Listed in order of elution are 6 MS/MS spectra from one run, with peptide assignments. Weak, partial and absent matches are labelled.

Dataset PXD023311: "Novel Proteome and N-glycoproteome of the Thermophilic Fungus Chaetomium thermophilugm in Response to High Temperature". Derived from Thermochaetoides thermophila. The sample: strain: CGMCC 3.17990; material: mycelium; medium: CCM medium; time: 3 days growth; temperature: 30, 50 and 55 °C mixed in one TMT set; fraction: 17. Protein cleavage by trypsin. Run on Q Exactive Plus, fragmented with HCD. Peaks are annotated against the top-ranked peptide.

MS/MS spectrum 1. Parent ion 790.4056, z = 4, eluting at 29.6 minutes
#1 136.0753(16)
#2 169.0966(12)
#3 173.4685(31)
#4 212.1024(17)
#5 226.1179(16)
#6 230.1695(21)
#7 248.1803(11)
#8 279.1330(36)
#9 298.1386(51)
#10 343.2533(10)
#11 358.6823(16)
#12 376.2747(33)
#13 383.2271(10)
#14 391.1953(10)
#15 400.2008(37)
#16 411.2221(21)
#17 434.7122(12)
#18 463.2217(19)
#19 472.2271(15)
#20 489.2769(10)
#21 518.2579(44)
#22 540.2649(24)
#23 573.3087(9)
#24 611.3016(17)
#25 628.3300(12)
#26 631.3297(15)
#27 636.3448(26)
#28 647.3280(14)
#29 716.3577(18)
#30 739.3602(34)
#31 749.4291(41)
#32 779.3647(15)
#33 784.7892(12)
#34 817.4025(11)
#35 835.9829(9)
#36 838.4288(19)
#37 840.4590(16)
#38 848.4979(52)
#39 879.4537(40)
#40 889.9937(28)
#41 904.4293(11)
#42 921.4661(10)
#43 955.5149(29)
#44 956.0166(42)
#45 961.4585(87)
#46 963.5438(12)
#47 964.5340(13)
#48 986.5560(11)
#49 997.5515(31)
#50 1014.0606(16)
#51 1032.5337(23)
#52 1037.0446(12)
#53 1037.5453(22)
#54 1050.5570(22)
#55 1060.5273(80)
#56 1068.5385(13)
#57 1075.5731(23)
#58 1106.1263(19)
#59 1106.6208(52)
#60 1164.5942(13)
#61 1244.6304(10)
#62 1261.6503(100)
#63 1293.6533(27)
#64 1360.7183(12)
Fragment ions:
* 489.28 = y(4)
* 636.34 = y(5)
* 749.43 = y(6)
* 848.50 = y(7)
* 1050.56 = y(9)
* 1164.59 = y(10)
* 1261.65 = y(11)
* 631.33 = y(11)++
* 1360.72 = y(12)
* 518.26 = b(3)
* 716.36 = b(5)
* 817.40 = b(6)
* 904.43 = b(7)
* 961.46 = b(8)
* 1060.53 = b(9)
* 1244.63 = y(11)-NH3
* 1032.53 = a(9)
* 298.14 = internal PAE
* 411.22 = internal PAEI
* 540.26 = internal PAEIE
* 611.30 = internal PAEIEA
* 230.17 = whole tag
Call: [+229.1629]-GAC[+57.0215]PTTSGVPAEIEAQVPNSN[+0.9840]VIFSNIR
Confidence: 95%
Modified residues: a TMT 6/10/11-plex tag on the N-terminus, carbamidomethylation on C3 and deamidation on N21; Bonds covered: 14 of 27; Observed mass: 3157.593 Da

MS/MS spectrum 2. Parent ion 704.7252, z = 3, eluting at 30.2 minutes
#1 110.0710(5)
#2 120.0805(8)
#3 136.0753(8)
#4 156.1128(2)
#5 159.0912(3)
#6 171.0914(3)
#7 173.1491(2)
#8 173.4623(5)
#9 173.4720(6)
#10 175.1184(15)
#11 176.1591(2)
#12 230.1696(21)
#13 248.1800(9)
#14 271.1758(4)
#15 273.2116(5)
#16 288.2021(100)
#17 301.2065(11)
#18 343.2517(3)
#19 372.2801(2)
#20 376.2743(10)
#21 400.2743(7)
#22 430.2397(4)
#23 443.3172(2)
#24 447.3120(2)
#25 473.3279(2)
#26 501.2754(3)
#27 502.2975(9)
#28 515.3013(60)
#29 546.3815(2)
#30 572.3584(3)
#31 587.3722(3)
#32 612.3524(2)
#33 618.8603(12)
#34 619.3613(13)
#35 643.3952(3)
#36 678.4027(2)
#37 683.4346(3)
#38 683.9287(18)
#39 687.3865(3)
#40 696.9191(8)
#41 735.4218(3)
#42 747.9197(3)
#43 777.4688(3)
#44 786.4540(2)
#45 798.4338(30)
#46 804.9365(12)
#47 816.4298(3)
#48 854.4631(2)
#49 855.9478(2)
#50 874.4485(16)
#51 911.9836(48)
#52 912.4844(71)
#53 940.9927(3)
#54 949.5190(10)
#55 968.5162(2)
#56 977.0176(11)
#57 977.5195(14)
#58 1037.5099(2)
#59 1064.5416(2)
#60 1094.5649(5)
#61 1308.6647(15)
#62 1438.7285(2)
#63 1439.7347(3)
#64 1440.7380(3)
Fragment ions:
* 175.12 = y(1)
* 288.20 = y(2)
* 502.30 = y(4)
* 618.86 = y(8)++
* 798.43 = y(11)++
* 855.95 = y(12)++
* 301.21 = b(1)
* 400.27 = b(2)
* 515.30 = b(3)
* 612.35 = b(4)
* 874.45 = b(6)
* 1037.51 = b(7)
* 804.94 = b(10)++
* 854.46 = b(11)++
* 911.98 = b(12)++
* 968.52 = b(13)++
* 271.18 = y(2)-NH3
* 273.21 = a(1)
* 372.28 = a(2)
* 572.36 = internal VK[+229.1629]D
* 687.39 = internal K[+229.1629]DVD
* 735.42 = internal DYVK[+229.1629]
* 120.08 = immonium F
* 136.08 = immonium Y
* 230.17 = whole tag
* 619.36 = y(8)++ M+1
* 912.48 = b(12)++ M+1
Call: [+229.1629]-AVDPFDYVK[+229.1629]DVDIR isolated at M+2
Confidence: 99%
Modified residues: a TMT 6/10/11-plex tag on the N-terminus and a TMT 6/10/11-plex tag on K9; Bonds covered: 10 of 13; Observed mass: 2111.154 Da (M+2 peak)

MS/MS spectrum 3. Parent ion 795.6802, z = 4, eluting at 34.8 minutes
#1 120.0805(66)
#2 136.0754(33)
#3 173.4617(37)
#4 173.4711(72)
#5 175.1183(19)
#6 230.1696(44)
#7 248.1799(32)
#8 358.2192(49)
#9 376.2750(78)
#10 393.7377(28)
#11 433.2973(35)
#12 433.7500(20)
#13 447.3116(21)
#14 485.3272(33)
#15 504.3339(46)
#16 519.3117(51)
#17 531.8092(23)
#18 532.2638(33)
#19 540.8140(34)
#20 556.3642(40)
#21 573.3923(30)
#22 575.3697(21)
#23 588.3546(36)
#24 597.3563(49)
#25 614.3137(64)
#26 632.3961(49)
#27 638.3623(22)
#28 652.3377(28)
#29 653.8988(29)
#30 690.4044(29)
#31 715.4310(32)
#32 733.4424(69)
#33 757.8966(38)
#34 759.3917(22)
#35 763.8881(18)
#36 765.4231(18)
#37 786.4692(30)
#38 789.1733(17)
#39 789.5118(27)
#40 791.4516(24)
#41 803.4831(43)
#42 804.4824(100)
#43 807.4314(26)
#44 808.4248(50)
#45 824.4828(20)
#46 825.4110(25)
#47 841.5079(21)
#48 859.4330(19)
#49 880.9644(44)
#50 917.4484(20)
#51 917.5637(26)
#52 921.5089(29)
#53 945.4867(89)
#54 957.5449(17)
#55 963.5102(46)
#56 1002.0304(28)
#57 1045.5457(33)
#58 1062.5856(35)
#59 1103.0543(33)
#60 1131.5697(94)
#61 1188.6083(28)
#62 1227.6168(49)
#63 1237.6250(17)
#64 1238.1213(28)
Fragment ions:
* 376.28 = y(1)
* 447.31 = y(2)
* 504.33 = y(3)
* 575.37 = y(4)
* 733.44 = y(6)
* 917.56 = y(8)
* 715.43 = y(6)-H2O
* 358.22 = y(6)-H2O++
* 120.08 = immonium F
* 136.08 = immonium Y
* 230.17 = whole tag
Call: [+229.1629]-TSGSSTQNALISYFM[+15.9949]VGTLGAISAAGAK[+229.1629] isolated at M+2
Confidence: 60%
Observed mass: 3178.692 Da (M+2 peak)

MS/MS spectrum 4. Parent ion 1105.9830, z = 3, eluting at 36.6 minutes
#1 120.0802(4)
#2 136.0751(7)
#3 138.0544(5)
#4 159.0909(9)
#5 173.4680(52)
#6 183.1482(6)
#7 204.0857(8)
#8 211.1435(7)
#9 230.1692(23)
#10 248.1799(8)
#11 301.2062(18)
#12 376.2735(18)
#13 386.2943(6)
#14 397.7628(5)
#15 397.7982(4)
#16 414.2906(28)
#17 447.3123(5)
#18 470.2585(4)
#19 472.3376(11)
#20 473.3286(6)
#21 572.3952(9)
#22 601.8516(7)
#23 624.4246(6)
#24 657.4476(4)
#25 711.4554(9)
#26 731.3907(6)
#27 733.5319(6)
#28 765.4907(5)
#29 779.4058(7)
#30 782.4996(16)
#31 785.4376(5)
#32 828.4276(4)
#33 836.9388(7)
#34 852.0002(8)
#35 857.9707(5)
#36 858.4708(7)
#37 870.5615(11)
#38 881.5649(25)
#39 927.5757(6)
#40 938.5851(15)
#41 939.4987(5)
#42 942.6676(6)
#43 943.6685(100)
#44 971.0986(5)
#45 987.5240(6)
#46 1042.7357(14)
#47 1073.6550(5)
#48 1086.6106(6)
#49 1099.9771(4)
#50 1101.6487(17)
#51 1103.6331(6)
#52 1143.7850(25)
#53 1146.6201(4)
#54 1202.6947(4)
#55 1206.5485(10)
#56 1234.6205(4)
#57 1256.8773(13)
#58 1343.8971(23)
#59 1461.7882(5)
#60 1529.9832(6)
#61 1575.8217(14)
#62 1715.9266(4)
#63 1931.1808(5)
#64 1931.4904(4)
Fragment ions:
* 376.27 = y(1)
* 733.53 = y(2)
* 943.67 = y(4)
* 472.34 = y(4)++
* 1042.74 = y(5)
* 1143.79 = y(6)
* 572.40 = y(6)++
* 1256.88 = y(7)
* 1343.90 = y(8)
* 1529.98 = y(9)
* 765.49 = y(9)++
* 870.56 = y(11)++
* 927.58 = y(12)++
* 971.10 = y(13)++
* 301.21 = b(1)
* 414.29 = b(2)
* 624.42 = b(4)
* 711.46 = b(5)
* 782.50 = b(6)
* 881.56 = b(7)
* 938.59 = b(8)
* 1101.65 = b(9)
* 1202.69 = b(10)
* 1461.79 = b(13)
* 1575.82 = b(14)
* 386.29 = a(2)
* 1073.66 = a(9)
* 1099.98 = prec-NH3+++
* 183.15 = internal IP-CO
* 211.14 = internal IP
* 136.08 = immonium Y
* 159.09 = immonium W
* 230.17 = whole tag
Call: [+229.1629]-AIPLSAVGYTGDSNPLWSITVPLK[+229.1629]K[+229.1629] isolated at M+1
Confidence: 99%
Modified residues: a TMT 6/10/11-plex tag on the N-terminus, a TMT 6/10/11-plex tag on K24 and a TMT 6/10/11-plex tag on K25; Bonds covered: 20 of 24; Observed mass: 3314.927 Da (M+1 peak)

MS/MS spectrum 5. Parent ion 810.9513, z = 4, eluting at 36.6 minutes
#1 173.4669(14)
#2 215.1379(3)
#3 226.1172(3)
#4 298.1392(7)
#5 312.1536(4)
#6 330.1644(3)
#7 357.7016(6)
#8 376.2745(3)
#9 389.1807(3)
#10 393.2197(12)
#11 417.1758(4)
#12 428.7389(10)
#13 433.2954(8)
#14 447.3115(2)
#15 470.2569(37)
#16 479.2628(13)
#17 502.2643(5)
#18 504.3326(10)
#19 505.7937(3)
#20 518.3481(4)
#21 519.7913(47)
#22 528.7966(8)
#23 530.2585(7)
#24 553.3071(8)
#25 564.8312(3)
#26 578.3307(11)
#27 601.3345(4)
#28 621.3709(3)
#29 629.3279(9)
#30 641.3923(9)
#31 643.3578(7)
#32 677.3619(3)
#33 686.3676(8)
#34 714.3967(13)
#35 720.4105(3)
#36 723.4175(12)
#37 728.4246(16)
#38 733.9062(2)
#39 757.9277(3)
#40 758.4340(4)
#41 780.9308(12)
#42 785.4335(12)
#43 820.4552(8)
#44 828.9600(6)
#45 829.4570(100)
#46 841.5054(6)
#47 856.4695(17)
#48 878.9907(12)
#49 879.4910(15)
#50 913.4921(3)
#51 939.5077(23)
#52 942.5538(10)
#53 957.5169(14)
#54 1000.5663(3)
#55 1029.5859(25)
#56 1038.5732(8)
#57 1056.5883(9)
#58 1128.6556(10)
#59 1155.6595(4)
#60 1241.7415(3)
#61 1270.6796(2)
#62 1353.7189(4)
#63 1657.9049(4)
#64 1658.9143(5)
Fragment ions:
* 376.27 = y(1)
* 433.30 = y(2)
* 504.33 = y(3)
* 641.39 = y(4)
* 728.42 = y(5)
* 841.51 = y(6)
* 942.55 = y(7)
* 1029.59 = y(8)
* 1128.66 = y(9)
* 564.83 = y(9)++
* 1241.74 = y(10)
* 621.37 = y(10)++
* 723.42 = y(12)++
* 780.93 = y(13)++
* 1657.90 = y(14)
* 829.46 = y(14)++
* 553.31 = y(14)+++
* 878.99 = y(15)++
* 643.36 = b(4)
* 714.40 = b(5)
* 785.43 = b(6)
* 856.47 = b(7)
* 957.52 = b(8)
* 1056.59 = b(9)
* 1155.66 = b(10)
* 1270.68 = b(11)
* 820.46 = y(14)-H2O++
* 939.51 = b(8)-H2O
* 1038.57 = b(9)-H2O
* 1353.72 = b(12)-H2O
* 215.14 = internal TL
* 312.15 = internal VPN[+0.9840]
* 330.16 = internal DTL
* 417.18 = internal PN[+0.9840]GF
* 530.26 = internal PN[+0.9840]GFL
* 629.33 = internal PN[+0.9840]GFLV
* 879.49 = y(15)++ M+1
* 1658.91 = y(14) M+1
Call: [+229.1629]-NIADAAATVVDTLVPN[+0.9840]GFLVSTLSHAGK[+229.1629]
Confidence: 90%
Modified residues: a TMT 6/10/11-plex tag on the N-terminus, deamidation on N16 and a TMT 6/10/11-plex tag on K28; Bonds covered: 22 of 27; Observed mass: 3239.776 Da

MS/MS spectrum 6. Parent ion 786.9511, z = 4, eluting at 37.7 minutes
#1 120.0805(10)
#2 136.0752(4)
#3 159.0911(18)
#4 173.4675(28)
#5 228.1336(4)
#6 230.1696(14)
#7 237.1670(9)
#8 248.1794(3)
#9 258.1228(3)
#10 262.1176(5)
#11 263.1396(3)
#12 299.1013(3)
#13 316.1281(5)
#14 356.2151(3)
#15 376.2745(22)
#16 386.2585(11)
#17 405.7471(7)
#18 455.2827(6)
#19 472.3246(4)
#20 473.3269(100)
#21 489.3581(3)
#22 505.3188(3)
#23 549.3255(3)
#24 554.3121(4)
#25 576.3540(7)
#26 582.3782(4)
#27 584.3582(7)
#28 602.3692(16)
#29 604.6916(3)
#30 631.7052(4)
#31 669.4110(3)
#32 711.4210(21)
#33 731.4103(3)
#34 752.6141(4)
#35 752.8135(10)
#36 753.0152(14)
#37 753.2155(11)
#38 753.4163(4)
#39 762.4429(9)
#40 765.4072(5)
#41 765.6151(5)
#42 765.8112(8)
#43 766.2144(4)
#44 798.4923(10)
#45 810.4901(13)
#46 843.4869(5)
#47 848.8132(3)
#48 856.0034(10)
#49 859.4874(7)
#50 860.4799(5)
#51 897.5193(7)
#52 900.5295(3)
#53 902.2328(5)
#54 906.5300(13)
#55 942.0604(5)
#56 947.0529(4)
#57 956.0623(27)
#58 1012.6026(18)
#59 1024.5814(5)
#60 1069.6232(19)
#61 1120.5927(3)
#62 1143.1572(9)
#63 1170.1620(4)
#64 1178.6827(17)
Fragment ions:
* 376.27 = y(1)
* 473.33 = y(2)
* 237.17 = y(2)++
* 602.37 = y(3)
* 859.49 = y(5)
* 1120.59 = y(7)
* 386.26 = b(2)
* 582.38 = b(4)
* 711.42 = b(5)
* 810.49 = b(6)
* 1024.58 = b(8)
* 798.49 = b(11)++
* 856.00 = b(12)++
* 906.53 = b(13)++
* 956.06 = b(14)++
* 1012.60 = b(15)++
* 1069.62 = b(16)++
* 1143.16 = b(17)++
* 1178.68 = b(18)++
* 584.36 = y(3)-H2O
* 897.52 = b(13)-H2O++
* 947.05 = b(14)-H2O++
* 1170.16 = b(18)-NH3++
* 228.13 = internal IN
* 258.12 = internal AW
* 262.12 = internal NF
* 316.13 = internal WE
* 120.08 = immonium F
* 159.09 = immonium W
* 230.17 = whole tag
Call: [+229.1629]-GVPVEVVDTIK[+229.1629]DTVINFAWEPK[+229.1629] isolated at M+1
Confidence: 99%
Modified residues: a TMT 6/10/11-plex tag on the N-terminus, a TMT 6/10/11-plex tag on K11 and a TMT 6/10/11-plex tag on K22; Bonds covered: 16 of 21; Observed mass: 3143.775 Da (M+1 peak)